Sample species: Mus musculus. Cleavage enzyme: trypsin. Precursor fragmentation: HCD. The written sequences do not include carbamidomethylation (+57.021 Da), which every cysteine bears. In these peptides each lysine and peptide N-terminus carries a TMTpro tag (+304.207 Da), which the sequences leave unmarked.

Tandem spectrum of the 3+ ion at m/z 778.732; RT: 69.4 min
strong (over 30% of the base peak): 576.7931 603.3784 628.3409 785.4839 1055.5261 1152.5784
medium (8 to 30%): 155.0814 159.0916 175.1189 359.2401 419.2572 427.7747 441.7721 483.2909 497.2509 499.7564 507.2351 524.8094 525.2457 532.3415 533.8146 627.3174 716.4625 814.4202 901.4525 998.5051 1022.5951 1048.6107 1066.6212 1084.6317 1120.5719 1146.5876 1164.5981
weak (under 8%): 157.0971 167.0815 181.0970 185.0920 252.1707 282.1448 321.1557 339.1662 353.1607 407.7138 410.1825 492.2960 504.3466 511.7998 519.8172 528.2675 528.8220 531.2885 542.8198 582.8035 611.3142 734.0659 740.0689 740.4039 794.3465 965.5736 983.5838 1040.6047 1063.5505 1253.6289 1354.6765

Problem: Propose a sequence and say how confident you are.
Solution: NLAIS[Phospho]PTTPGPSWPGDALR
Estimated confidence: 99%

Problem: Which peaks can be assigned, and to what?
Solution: 155.08 is PG internal, 157.10 is PS-CO internal, 159.09 is imm W, 167.08 is PS-H2O internal, 175.12 is y1, 185.09 is PS internal, 339.17 is PGPS internal, 359.24 is y3, 407.71 is y7^2+, 419.26 is b1, 499.76 is y9^2+, 504.35 is a2, 525.25 is PGPSW internal, 528.27 is y10^2+, 531.29 is y5, 532.34 is b2, 576.79 is y11^2+, 603.38 is b3, 611.31 is y6-NH3, 627.32 is y12^2+, 628.34 is y6, 716.46 is b4, 785.48 is b5-H3PO4, 814.42 is y7, 901.45 is y8, 983.58 is b7-H3PO4, 998.51 is y9, 1055.53 is y10, 1063.55 is b7-H2O, 1084.63 is b8-H3PO4, 1152.58 is y11, 1164.60 is b8-H2O, 1253.63 is y12, 1354.68 is y13

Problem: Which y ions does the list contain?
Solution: y1, y3, y5, y6, y7, y8, y9, y10, y11, y12 and y13.